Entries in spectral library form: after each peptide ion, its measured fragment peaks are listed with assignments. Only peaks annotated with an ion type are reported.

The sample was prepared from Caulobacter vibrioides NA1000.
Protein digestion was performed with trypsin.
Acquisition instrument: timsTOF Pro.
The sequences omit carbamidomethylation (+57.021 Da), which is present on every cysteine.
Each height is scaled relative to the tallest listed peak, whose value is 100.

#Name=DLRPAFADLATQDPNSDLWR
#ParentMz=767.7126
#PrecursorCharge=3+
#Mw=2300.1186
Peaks
229.115, 2 "b2"
230.113, 3 "internal TQ"
345.141, 9 "internal TQD"
361.194, 9 "y2"
367.214, 2 "b3-H2O"
385.223, 3 "b3"
416.179, 6 "internal ATQD"
493.230, 2 "y8-NH3²⁺"
501.734, 3 "y8²⁺"
565.766, 7 "y9²⁺"
586.315, 10 "b11²⁺"
589.312, 10 "y4"
676.338, 13 "y5"
698.850, 6 "b13-H2O²⁺"
699.346, 8 "b13-NH3²⁺"
700.374, 13 "b6"
708.347, 7 "y12²⁺"
771.428, 3 "b7"
790.386, 10 "y6"
870.420, 5 "y7-NH3"
886.439, 92 "b8"
887.440, 100 "y7"
914.436, 3 "b17²⁺"
971.532, 6 "a9"
999.525, 44 "b9"
1002.466, 46 "y8"
1070.559, 46 "b10"
1130.519, 14 "y9"
1153.606, 17 "b11-H2O"
1171.616, 33 "b11"
1231.575, 15 "y10"
1302.607, 6 "y11"
1414.702, 8 "b13"
1511.741, 4 "b14"
Confidence in the match: 0.99

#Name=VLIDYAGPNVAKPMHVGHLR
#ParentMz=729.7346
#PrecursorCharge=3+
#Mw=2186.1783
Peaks
213.161, 6 "b2"
229.117, 6 "internal ID"
279.100, 9 "internal DY"
350.136, 8 "internal DYA"
359.707, 14 "y6²⁺"
392.183, 7 "internal IDY"
482.277, 11 "y4"
581.352, 22 "y5"
621.325, 6 "y17³⁺"
696.705, 8 "y19³⁺"
792.422, 7 "y15²⁺"
922.969, 7 "y17-NH3²⁺"
946.503, 48 "y8"
1074.607, 14 "y9"
1145.641, 11 "y10"
1512.820, 66 "y14"
1746.930, 33 "y16"
1861.949, 100 "y17"
1975.023, 75 "y18"
Confidence in the match: 0.99

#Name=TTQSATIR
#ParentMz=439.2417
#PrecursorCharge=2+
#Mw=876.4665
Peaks
288.201, 40 "y2"
372.220, 13 "y3-NH3"
460.282, 57 "y4"
529.315, 22 "y5-H2O"
547.320, 100 "y5"
657.367, 13 "y6-H2O"
658.355, 66 "y6-NH3"
675.378, 84 "y6"
Confidence in the match: 0.99

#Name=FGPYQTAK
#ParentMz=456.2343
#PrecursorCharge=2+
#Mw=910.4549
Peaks
319.197, 28 "y3"
354.186, 29 "y6²⁺"
429.248, 14 "y4-H2O"
447.264, 20 "y4"
610.316, 100 "y5"
707.377, 47 "y6"
764.391, 48 "y7"
Confidence in the match: 0.99